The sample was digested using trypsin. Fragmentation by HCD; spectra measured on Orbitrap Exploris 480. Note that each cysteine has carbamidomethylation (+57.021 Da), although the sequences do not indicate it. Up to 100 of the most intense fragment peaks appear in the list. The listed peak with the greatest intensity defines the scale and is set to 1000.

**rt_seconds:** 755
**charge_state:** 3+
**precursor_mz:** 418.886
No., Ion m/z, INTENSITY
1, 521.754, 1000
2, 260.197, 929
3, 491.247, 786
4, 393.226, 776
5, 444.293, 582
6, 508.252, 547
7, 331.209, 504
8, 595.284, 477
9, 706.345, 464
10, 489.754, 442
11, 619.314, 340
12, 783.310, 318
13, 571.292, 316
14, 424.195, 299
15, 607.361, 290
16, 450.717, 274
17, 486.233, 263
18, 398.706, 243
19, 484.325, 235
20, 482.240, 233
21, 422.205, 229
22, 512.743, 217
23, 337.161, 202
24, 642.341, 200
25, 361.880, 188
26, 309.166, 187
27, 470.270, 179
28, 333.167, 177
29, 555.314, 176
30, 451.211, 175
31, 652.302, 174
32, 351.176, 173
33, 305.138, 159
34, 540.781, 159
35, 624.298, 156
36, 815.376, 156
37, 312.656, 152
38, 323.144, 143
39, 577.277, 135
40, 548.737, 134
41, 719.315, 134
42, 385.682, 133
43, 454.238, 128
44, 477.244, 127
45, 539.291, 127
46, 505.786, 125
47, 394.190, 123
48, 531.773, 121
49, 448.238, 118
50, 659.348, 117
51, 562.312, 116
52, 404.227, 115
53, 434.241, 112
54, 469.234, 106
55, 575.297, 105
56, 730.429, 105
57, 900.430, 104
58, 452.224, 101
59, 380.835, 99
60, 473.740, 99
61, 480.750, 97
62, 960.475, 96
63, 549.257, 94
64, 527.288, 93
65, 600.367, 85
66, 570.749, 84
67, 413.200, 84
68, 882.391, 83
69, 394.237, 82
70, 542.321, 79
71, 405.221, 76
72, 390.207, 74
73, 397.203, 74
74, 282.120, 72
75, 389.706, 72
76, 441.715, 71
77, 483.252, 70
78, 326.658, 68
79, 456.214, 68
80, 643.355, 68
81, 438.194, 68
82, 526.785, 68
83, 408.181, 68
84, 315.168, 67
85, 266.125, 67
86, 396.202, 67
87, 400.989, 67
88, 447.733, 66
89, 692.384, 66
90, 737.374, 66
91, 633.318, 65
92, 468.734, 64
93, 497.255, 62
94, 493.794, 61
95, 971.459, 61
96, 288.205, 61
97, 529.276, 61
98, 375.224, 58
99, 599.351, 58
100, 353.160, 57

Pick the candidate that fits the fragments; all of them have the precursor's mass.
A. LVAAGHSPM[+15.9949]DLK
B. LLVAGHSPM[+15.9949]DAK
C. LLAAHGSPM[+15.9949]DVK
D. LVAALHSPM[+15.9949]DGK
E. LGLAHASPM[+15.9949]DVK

Option A. Matched b and y fragment ions: 11 for A, 1 for B, 3 for C, 6 for D and 7 for E.

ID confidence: very high
Interpreted peaks: 260.197 = y2 | 266.125 = int(AGH) | 282.120 = int(GHS) | 337.161 = int(AAGH) | 353.160 = int(AGHS) | 375.224 = y3 | 390.207 = y7-CH4SO^2 | 413.200 = y7-H2O^2 | 422.205 = y7^2 | 441.715 = y8-H2O^2 | 450.717 = y8^2 | 454.238 = y9-CH4SO^2 | 486.233 = y9^2 | 489.754 = y10-CH4SO^2 | 512.743 = y10-H2O^2 | 521.754 = y10^2 | 539.291 = y11-CH4SO^2 | 555.314 = y5-CH4SO | 571.292 = y11^2 | 619.314 = y5 | 706.345 = y6 | 900.430 = y8 | 971.459 = y9